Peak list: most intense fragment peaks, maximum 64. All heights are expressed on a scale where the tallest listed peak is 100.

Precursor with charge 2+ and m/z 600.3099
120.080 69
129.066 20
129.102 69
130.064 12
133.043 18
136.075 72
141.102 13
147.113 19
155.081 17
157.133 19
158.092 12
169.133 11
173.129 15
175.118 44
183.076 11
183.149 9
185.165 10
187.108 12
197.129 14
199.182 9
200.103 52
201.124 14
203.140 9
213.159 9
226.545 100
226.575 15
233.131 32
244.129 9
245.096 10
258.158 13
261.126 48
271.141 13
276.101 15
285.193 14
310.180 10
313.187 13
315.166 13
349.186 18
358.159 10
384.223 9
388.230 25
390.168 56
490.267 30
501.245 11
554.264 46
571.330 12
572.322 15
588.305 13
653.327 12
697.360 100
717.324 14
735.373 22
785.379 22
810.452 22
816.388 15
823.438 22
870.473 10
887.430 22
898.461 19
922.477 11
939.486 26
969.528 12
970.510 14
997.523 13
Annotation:
129.07 b2
129.10 y1-H2O
136.08 immonium Y
147.11 y1
200.10 b3
285.19 a4
310.18 y2
313.19 b4
384.22 b5
490.27 y4-CH4SO
554.26 y4
653.33 y5-CH4SO
717.32 y5
816.39 y6
823.44 y7-CH4SO
887.43 y7
Top candidate: AGAIAVYPM(ox)YK
Certainty: 0.75
Other candidates: something unlisted, probability 0.25

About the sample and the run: Origin (species): Fervidobacterium pennivorans DSM 9078. Conditions of this sample: strain: DSM 9078; genome: CP003260. The digest was prepared with trypsin. What were the spectra measured on? Orbitrap Exploris 480.